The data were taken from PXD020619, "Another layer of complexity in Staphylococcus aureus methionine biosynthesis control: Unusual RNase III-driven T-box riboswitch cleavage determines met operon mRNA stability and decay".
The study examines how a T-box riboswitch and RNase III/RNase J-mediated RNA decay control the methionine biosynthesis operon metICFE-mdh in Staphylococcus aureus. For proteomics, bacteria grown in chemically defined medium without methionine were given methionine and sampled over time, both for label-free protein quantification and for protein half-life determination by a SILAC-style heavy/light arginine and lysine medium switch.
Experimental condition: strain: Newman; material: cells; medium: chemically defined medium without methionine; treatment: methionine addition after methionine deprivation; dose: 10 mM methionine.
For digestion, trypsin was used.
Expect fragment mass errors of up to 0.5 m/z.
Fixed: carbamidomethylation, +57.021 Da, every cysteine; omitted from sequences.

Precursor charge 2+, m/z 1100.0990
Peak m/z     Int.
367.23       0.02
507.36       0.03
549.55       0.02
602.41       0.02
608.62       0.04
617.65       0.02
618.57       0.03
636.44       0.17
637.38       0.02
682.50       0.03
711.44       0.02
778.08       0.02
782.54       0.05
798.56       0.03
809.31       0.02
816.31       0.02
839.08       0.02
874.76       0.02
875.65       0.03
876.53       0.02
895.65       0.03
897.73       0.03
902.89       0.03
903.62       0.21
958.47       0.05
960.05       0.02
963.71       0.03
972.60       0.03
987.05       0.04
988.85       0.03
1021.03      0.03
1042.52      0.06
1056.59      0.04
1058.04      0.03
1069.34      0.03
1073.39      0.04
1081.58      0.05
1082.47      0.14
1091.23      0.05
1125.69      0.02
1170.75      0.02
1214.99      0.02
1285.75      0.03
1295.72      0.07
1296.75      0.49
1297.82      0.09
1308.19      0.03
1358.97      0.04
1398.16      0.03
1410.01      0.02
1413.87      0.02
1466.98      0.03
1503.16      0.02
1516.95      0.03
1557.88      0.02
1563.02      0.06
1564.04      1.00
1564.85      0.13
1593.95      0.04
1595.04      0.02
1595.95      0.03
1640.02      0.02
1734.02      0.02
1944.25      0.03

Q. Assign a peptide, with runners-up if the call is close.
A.
1. SK[Label:13C(6)15N(2)]ELGIPGIPNICESVQIAR[Label:13C(6)15N(4)] - 0.99

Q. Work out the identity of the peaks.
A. y14+ 1564.04; y11+ 1296.75; b9+ 903.62; b6+ 636.44; y14+ M+1 1564.85; y11+ M+1 1297.82; precursor-H2O++ 1091.23; y14++ 782.54; a6+ 608.62; a9+ 875.65; b6-H2O+ 618.57; y13+ 1466.98; y18++ 988.85; b18+ 1944.25; y8+ 972.60; b14+ 1516.95; y15++ 839.08; y16+ 1734.02; b6+ M+1 637.38

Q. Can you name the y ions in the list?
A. y8, y11, y13, y14, y15, y16 and y18.

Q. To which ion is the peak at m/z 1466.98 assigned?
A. Ion: y13+. m/z: 1466.98. Corresponds to the last 13 residues (GIPNICESVQIAR), charge 1+.